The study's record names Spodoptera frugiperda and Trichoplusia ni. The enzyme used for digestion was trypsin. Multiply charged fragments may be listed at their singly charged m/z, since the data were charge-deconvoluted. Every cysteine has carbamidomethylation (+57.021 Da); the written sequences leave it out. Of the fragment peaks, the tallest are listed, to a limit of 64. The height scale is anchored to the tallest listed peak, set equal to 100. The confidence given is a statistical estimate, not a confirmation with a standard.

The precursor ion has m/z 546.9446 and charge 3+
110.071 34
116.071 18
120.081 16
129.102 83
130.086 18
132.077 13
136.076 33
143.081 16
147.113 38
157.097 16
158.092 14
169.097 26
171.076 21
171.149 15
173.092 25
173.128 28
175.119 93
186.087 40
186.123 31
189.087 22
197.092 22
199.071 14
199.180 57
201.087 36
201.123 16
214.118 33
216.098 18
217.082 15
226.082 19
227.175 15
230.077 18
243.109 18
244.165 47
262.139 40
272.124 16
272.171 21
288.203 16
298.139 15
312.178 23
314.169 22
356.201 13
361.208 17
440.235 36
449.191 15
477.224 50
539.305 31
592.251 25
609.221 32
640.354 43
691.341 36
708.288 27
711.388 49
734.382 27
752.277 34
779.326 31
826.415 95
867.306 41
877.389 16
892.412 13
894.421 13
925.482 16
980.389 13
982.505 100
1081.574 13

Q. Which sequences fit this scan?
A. VNQDTVGVDATVQHR
P(correct): 99%

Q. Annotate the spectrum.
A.
y9: 982.505
y7: 826.415
y1: 175.119
y6: 711.388
y5: 640.354
y3: 440.235
H immonium: 110.071
b2: 214.118
a2: 186.123
y4: 539.305
y2: 312.178
b2-NH3: 197.092
y8: 925.482
internal GVD: 272.124
y1-NH3: 158.092
y6 2+: 356.201
y10: 1081.574

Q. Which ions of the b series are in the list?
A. b2.

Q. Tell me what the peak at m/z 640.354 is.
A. At m/z 640.354 the ion is y5, which denotes the last 5 residues (TVQHR), charge 1+.